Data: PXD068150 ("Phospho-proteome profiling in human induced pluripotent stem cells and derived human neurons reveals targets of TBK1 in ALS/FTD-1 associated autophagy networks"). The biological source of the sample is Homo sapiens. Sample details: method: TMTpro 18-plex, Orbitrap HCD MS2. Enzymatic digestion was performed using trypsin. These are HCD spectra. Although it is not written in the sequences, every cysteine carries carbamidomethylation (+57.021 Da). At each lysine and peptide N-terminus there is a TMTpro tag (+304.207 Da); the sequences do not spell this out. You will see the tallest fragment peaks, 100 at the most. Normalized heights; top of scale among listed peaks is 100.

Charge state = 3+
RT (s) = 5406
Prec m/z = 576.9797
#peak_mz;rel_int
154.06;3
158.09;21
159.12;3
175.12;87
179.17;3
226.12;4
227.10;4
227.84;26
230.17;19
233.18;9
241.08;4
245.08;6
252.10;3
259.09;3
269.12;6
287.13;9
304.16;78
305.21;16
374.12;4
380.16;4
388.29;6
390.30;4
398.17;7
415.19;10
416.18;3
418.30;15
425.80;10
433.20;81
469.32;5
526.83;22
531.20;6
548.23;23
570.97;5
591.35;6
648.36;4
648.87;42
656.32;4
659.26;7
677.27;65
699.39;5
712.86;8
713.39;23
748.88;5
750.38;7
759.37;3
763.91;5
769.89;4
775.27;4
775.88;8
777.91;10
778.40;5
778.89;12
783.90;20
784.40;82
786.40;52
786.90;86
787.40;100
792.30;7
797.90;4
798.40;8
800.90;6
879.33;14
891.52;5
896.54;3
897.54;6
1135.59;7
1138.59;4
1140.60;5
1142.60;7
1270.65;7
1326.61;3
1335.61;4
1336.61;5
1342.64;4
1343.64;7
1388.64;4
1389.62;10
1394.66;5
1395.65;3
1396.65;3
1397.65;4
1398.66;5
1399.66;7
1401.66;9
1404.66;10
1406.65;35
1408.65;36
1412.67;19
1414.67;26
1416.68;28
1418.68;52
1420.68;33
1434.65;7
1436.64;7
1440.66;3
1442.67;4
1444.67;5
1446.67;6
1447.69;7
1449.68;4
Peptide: LKSDEDEER [99%]
Mods: only the fixed ones | Formula: C60[13C]14H123N15[15N]4O27 | Monoisotopic mass: 1727.9187 Da | Precursor error: -0.8 ppm | Matched intensity: 38% | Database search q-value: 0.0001 | Taxon: Homo sapiens
Peaks accounted for: 175.12 [y1]; 433.20 [y3]; 304.16 [y2]; 677.27 [y5]; 648.87 [b6 2+]; 713.39 [b7 2+]; 548.23 [y4]; 526.83 [b4 2+]; 158.09 [y1-NH3]; 305.21 [tag ion]; 418.30 [b1]; 879.33 [y7]; 425.80 [b2 2+]; 777.91 [b8 2+]; 415.19 [y3-H2O]; 287.13 [y2-NH3]; 792.30 [y6]; 659.26 [y5-H2O]; 531.20 [y4-NH3]; 591.35 [b5 2+]; 469.32 [b3 2+]; 570.97 [precursor-H2O 3+]; 656.32 [y8 2+]; 390.30 [a1]; 374.12 [int. EDE]; 775.27 [y6-NH3]; 416.18 [y3-NH3]